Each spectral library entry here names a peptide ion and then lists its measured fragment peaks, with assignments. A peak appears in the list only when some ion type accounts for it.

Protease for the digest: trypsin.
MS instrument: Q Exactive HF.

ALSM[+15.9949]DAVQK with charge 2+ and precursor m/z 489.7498
1. 129.102: 80 <y1-H2O+>
2. 130.086: 41 <y1-NH3+>
3. 147.113: 65 <y1+>
4. 157.133: 100 <a2+>
5. 185.128: 29 <b2+>
6. 258.144: 14 <y2-NH3+>
7. 275.170: 13 <y2+>
8. 421.135: 11 <internal-SM[+15.9949]DA>
9. 560.304: 18 <y5+>
10. 730.371: 23 <y7-CH4SO+>
11. 794.371: 34 <y7+>
Match probability: 99%